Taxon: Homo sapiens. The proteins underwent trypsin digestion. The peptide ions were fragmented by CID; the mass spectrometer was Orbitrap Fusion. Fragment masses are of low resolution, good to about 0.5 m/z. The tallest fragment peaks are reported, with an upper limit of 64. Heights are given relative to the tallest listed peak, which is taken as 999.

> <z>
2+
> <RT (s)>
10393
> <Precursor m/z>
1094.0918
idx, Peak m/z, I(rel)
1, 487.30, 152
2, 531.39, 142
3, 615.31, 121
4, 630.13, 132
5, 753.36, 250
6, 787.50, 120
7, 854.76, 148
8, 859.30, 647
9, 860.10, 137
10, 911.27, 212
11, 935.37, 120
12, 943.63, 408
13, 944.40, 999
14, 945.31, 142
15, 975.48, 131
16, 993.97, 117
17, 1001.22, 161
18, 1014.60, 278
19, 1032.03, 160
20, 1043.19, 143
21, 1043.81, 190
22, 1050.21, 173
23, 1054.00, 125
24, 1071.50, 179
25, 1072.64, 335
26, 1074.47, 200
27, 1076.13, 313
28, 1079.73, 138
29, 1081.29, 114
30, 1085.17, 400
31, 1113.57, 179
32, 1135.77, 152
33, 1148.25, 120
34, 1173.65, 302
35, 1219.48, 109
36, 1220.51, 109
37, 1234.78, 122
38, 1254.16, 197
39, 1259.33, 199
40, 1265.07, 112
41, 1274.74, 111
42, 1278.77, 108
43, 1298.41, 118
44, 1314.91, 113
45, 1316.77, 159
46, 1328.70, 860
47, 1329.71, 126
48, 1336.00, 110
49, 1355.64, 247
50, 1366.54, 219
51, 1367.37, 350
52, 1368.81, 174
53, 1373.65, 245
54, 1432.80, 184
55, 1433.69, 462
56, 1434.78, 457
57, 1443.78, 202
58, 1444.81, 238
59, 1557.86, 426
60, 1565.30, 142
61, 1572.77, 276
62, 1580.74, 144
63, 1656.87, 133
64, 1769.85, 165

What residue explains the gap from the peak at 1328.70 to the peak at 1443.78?
The two peaks differ by 115.08; this matches aspartate (D), residue mass 115.03.

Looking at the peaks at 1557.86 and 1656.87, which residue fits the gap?
The distance between the peaks is 99.01, which fits the residue mass of valine (V), 99.07.

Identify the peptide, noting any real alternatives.
1) [TMT6plex]-GSLQEDSQVTVAIVLENR (prob. 0.99)

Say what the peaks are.
487.30: b_3 | 531.39: y_4 | 615.31: b_4 | 859.30: b_6 | 1014.60: y_9 | 1074.47: b_8 | 1085.17: prec-H2O²⁺ | 1113.57: y_10 | 1173.65: b_9 | 1274.74: b_10 | 1328.70: y_12 | 1329.71: y_12+i | 1355.64: b_11-H2O | 1373.65: b_11 | 1443.78: y_13 | 1444.81: b_12 | 1557.86: b_13 | 1572.77: y_14 | 1656.87: b_14 | 1769.85: b_15

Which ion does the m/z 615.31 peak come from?
m/z 615.31 is labelled b_4, which refers to the first 4 residues (GSLQ), charge 1+.